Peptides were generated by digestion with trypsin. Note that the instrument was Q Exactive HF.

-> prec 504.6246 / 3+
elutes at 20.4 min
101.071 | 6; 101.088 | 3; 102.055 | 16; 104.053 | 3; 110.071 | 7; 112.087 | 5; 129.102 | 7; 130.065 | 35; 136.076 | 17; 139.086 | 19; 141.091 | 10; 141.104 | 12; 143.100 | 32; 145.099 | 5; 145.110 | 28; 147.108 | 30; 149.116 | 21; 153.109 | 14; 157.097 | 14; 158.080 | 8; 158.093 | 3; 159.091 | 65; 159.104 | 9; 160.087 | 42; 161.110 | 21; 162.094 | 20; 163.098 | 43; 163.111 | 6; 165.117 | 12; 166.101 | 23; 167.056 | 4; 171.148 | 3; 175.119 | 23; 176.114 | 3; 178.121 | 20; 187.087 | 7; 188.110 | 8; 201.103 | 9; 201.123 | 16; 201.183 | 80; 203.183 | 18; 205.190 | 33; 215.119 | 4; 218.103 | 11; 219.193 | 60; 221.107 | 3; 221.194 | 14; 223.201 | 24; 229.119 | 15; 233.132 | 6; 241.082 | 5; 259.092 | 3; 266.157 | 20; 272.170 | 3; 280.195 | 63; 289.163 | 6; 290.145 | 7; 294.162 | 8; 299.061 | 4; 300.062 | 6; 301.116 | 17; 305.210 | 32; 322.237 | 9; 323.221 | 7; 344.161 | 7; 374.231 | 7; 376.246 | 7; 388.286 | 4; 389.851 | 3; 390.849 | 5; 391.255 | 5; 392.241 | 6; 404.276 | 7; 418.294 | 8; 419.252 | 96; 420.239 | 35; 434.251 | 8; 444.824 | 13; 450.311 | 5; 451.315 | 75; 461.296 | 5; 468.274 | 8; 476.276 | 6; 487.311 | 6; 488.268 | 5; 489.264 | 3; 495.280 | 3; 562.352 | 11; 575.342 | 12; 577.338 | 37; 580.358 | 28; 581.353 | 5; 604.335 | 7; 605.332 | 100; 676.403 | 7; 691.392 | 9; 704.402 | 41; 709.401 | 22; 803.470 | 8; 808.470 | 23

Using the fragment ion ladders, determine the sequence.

A neutral mass of 1510.852 Da follows from the precursor at m/z 504.6246 with charge 3+.

y ladder, read from the C-terminal end, beginning with water plus a proton (19.018):
y1 451.315: +432.297 = K(+304.21)
y2 580.358: +129.043 = E
y3 709.401: +129.043 = E
y4 808.470: +99.069 = V
The last y ion falls 703.39 short of MH+, which corresponds to a stretch that the mass alone does not identify

b ladder from the N-terminus, baseline proton = 1.007:
b1 419.252: +418.245 = N with the terminal +304.21
b2 605.332: +186.080 = W
b3 704.402: +99.070 = V
b4 803.470: +99.068 = V
From the last b ion to the whole peptide (MH+ - H2O): 690.38 = a stretch that the mass alone does not identify

The matching sequence is [iTRAQ8plex]-NWVVEEK[iTRAQ8plex], which has a calculated mass of 1510.861 Da.

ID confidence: confident
Annotation: 102.055 imm. E, 159.091 imm. W, 305.210 tag ion, 391.255 a(1), 419.252 b(1), 451.315 y(1), 562.352 y(2)-H2O, 577.338 a(2), 580.358 y(2), 605.332 b(2), 676.403 a(3), 691.392 y(3)-H2O, 704.402 b(3), 709.401 y(3), 803.470 b(4), 808.470 y(4)